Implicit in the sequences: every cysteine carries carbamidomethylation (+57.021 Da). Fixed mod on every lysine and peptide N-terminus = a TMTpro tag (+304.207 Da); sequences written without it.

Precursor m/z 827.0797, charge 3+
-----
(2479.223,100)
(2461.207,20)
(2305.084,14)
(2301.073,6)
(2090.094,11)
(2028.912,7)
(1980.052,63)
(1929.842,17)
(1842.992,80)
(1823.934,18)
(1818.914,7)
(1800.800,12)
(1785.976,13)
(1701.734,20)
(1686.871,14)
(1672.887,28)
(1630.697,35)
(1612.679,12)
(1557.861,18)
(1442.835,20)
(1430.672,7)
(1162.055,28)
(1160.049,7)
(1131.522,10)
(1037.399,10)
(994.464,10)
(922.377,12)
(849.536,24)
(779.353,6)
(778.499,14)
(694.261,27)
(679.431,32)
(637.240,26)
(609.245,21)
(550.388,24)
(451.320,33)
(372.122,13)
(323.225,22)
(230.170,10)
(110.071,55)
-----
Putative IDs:
1) CEVQ(-17.03)HGIDDSSDAVEVK	very low, 35%
2) something unlisted	medium, 65%
Observed mass: 2478.217 Da
Explained peaks:
-----
(2479.223,100) (prec+)
(2461.207,20) (n/a)
(2305.084,14) (n/a)
(2301.073,6) (n/a)
(2090.094,11) (n/a)
(2028.912,7) (b16+)
(1980.052,63) (n/a)
(1929.842,17) (b15+)
(1842.992,80) (n/a)
(1823.934,18) (n/a)
(1818.914,7) (n/a)
(1800.800,12) (b14+)
(1785.976,13) (n/a)
(1701.734,20) (b13+)
(1686.871,14) (n/a)
(1672.887,28) (n/a)
(1630.697,35) (b12+)
(1612.679,12) (b12-H2O+)
(1557.861,18) (n/a)
(1442.835,20) (n/a)
(1430.672,7) (n/a)
(1162.055,28) (n/a)
(1160.049,7) (n/a)
(1131.522,10) (n/a)
(1037.399,10) (n/a)
(994.464,10) (n/a)
(922.377,12) (n/a)
(849.536,24) (y5+)
(779.353,6) (n/a)
(778.499,14) (y4+)
(694.261,27) (n/a)
(679.431,32) (y3+)
(637.240,26) (n/a)
(609.245,21) (n/a)
(550.388,24) (y2+)
(451.320,33) (y1+)
(372.122,13) (n/a)
(323.225,22) (n/a)
(230.170,10) (n/a)
(110.071,55) (imm H)
-----

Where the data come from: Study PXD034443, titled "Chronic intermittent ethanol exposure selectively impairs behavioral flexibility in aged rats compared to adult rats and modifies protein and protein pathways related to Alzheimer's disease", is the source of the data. The sample was sourced from Rattus norvegicus. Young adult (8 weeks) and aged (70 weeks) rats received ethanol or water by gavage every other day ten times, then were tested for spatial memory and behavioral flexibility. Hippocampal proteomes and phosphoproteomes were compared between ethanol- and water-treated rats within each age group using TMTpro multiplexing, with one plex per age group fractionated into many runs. Conditions of this sample: material: hippocampus; time: young adult (8 weeks old at start); tmt mix: ethanol gavage and water gavage rats; fraction: 10. The protease here was trypsin. Spectra from Q Exactive HF.